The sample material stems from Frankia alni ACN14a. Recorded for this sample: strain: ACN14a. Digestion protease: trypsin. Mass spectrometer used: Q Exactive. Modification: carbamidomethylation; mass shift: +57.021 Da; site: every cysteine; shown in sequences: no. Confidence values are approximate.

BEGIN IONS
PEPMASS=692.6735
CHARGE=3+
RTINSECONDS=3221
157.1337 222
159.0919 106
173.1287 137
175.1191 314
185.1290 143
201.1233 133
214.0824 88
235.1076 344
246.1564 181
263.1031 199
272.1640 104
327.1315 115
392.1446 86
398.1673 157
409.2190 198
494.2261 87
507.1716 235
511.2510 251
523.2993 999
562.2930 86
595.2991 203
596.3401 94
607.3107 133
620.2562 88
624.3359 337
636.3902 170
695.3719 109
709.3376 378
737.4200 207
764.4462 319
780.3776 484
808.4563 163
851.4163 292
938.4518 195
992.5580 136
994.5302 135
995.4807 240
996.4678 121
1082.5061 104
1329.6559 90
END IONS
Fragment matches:
m/z 157.1337: internal-AI-28
m/z 159.0919: immonium W
m/z 175.1191: y1
m/z 185.1290: internal-AI
m/z 235.1076: internal-YA
m/z 246.1564: y2
m/z 327.1315: internal-PDN
m/z 398.1673: internal-PDNA
m/z 409.2190: y3
m/z 494.2261: b5-17
m/z 511.2510: b5
m/z 595.2991: y4
m/z 596.3401: a6
m/z 607.3107: b6-17
m/z 624.3359: b6
m/z 709.3376: y5
m/z 737.4200: b7
m/z 780.3776: y6
m/z 808.4563: b8
m/z 851.4163: y7
m/z 938.4518: y8
m/z 994.5302: b10
m/z 1082.5061: y10
Proposed peptide: LPDNAILAADSGSAANWYAR, 0.99
Monoisotopic mass: 2075.0072 Da; Error: -4.1 ppm; Explained intensity: 59%; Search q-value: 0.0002; Protein's organism: Frankia alni